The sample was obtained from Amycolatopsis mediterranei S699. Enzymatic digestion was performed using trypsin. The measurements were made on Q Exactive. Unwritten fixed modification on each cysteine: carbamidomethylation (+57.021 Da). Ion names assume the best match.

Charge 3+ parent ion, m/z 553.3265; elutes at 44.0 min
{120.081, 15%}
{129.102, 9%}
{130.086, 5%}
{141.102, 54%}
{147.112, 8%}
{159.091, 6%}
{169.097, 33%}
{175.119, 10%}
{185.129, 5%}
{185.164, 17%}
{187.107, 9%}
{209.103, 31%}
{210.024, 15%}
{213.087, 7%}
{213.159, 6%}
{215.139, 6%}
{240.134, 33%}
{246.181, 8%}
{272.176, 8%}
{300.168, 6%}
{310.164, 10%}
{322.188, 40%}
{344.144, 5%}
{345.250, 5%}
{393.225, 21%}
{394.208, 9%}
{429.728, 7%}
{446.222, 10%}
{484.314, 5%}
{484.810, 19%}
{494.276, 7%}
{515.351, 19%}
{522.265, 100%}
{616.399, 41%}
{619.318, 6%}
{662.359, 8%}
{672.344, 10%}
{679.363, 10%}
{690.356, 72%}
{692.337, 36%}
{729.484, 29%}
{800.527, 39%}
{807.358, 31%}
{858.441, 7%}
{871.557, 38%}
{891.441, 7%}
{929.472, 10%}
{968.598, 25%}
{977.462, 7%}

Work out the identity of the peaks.
147.112 -> y1; 246.181 -> y2; 345.250 -> y3; 515.351 -> y5; 616.399 -> y6; 729.484 -> y7; 800.527 -> y8; 871.557 -> y9; 968.598 -> y10; 484.810 -> y10++; 209.103 -> b2; 322.188 -> b3; 393.225 -> b4; 522.265 -> b5; 619.318 -> b6; 310.164 -> b6++; 690.356 -> b7; 394.208 -> b8++; 858.441 -> b9; 429.728 -> b9++; 929.472 -> b10; 129.102 -> y1-H2O; 130.086 -> y1-NH3; 672.344 -> b7-H2O; 662.359 -> a7; 141.102 -> PA-CO internal; 169.097 -> PA internal; 185.129 -> LA internal; 185.164 -> LV-CO internal; 213.159 -> LV internal; 215.139 -> LT internal; 240.134 -> APA internal

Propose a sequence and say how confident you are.
AHLAEPAPAALTGLVVK - 0.99